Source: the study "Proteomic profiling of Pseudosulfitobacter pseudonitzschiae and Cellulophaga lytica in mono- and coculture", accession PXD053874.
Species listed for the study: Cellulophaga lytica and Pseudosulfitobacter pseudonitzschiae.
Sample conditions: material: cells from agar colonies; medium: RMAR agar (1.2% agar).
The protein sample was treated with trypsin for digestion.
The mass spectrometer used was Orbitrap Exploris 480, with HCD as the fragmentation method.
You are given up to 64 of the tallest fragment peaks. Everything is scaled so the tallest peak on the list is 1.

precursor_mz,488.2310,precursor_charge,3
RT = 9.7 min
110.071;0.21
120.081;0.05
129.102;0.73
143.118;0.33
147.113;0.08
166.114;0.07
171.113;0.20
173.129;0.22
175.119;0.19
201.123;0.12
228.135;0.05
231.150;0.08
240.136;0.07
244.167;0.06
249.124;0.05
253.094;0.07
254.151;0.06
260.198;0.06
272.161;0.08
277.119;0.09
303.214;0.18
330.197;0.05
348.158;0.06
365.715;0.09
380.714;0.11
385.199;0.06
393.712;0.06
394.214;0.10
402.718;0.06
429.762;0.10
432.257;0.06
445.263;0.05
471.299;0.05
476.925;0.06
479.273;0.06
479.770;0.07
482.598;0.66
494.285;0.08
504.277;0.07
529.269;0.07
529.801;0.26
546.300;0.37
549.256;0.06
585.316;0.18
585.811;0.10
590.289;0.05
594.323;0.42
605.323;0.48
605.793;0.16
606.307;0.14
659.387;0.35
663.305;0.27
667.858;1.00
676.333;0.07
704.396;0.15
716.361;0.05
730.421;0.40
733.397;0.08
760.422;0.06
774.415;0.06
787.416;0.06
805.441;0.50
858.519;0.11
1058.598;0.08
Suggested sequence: HDLSESAYNDRR [0.90]
Formula: C59H91N21O23 | Calculated mass: 1461.6597 Da | Mass error: +7.9 ppm | Matched intensity: 10% | Backbone bonds with an ion: 5 of 11 | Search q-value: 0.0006
Peak annotations:
110.071;0.21 "imm H"
120.081;0.05 "unknown"
129.102;0.73 "unknown"
143.118;0.33 "unknown"
147.113;0.08 "unknown"
166.114;0.07 "y2^2"
171.113;0.20 "unknown"
173.129;0.22 "unknown"
175.119;0.19 "y1"
201.123;0.12 "unknown"
228.135;0.05 "unknown"
231.150;0.08 "unknown"
240.136;0.07 "unknown"
244.167;0.06 "unknown"
249.124;0.05 "unknown"
253.094;0.07 "b2"
254.151;0.06 "unknown"
260.198;0.06 "unknown"
272.161;0.08 "unknown"
277.119;0.09 "unknown"
303.214;0.18 "unknown"
330.197;0.05 "unknown"
348.158;0.06 "unknown"
365.715;0.09 "unknown"
380.714;0.11 "unknown"
385.199;0.06 "unknown"
393.712;0.06 "unknown"
394.214;0.10 "unknown"
402.718;0.06 "unknown"
429.762;0.10 "unknown"
432.257;0.06 "unknown"
445.263;0.05 "unknown"
471.299;0.05 "unknown"
476.925;0.06 "unknown"
479.273;0.06 "unknown"
479.770;0.07 "unknown"
482.598;0.66 "unknown"
494.285;0.08 "unknown"
504.277;0.07 "unknown"
529.269;0.07 "unknown"
529.801;0.26 "unknown"
546.300;0.37 "unknown"
549.256;0.06 "y9^2"
585.316;0.18 "unknown"
585.811;0.10 "unknown"
590.289;0.05 "unknown"
594.323;0.42 "unknown"
605.323;0.48 "unknown"
605.793;0.16 "y10^2"
606.307;0.14 "unknown"
659.387;0.35 "unknown"
663.305;0.27 "y11^2"
667.858;1.00 "unknown"
676.333;0.07 "unknown"
704.396;0.15 "unknown"
716.361;0.05 "unknown"
730.421;0.40 "unknown"
733.397;0.08 "unknown"
760.422;0.06 "unknown"
774.415;0.06 "unknown"
787.416;0.06 "unknown"
805.441;0.50 "unknown"
858.519;0.11 "unknown"
1058.598;0.08 "unknown"
Likely interfering peptide: AVTVTANTAK/2 at m/z 488.28, with y1 147.113, b2 171.113, b3 272.161, y5 504.277, y6 605.323, y7 704.396, y8 805.441